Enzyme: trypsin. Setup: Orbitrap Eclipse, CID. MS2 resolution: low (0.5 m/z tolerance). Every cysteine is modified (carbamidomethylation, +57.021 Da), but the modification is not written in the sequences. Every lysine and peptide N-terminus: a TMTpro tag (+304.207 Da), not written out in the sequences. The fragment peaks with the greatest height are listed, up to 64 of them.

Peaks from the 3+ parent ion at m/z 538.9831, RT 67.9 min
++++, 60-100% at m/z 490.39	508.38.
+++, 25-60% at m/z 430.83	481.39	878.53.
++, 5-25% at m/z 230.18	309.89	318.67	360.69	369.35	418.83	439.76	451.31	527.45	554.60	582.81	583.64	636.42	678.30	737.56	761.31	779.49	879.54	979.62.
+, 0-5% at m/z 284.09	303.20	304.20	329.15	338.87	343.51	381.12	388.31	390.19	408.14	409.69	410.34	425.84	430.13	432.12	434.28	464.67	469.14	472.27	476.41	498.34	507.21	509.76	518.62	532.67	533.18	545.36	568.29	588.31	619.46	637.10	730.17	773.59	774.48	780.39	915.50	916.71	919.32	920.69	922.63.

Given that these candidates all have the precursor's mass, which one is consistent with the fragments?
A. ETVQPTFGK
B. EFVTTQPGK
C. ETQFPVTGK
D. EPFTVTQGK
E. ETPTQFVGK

D - EPFTVTQGK.

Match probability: 0.99
Assigned peaks:
mz,ion
508.38,y2
490.39,b6²⁺ or y2-H2O
430.83,b5-H2O²⁺
481.39,b6-H2O²⁺
878.53,b5
582.81,b8²⁺
369.35,y4²⁺
451.31,y1
636.42,y3
554.60,b7²⁺
779.49,b4
439.76,b5²⁺
318.67,y3²⁺
360.69,y4-NH3²⁺ or y4-H2O²⁺
979.62,b6
737.56,y4
879.54,b5 13C
678.30,b3
418.83,y5²⁺
434.28,b1
619.46,y3-NH3
545.36,b7-H2O²⁺
780.39,b4 13C